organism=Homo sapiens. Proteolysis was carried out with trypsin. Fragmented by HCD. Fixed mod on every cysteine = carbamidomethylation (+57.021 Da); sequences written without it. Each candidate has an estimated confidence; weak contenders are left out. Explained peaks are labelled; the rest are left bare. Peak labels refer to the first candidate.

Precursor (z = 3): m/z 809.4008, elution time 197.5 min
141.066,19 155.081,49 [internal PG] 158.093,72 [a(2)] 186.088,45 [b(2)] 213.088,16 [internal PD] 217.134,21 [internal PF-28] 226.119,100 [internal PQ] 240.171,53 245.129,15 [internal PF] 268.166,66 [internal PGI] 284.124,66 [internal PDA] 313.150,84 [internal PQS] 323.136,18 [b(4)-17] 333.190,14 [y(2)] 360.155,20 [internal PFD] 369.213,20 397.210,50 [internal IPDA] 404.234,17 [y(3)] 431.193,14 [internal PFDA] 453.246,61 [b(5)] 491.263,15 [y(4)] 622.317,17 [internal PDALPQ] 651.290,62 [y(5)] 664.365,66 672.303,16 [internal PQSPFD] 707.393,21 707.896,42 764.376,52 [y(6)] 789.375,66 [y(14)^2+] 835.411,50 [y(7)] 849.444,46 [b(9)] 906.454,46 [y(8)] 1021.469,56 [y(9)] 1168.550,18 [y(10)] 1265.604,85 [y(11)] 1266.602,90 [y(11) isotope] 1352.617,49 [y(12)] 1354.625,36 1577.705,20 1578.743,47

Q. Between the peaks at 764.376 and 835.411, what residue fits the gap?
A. Measured gap 71.035 versus residue mass 71.037: a match to alanine (A).

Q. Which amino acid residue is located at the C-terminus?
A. That is lysine (K).

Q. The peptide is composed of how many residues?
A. 23 residues.

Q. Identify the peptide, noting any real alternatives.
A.
  NAPGIPDALPQSPFDAALCSAWK (99%)

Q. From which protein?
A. GDP-D-glucose phosphorylase 1 (GDPGP1, Q6ZNW5), residues 46 to 68.

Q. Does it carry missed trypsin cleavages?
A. No missed sites.

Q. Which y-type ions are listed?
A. y2, y3, y4, y5, y6, y7, y8, y9, y10, y11, y12 and y14.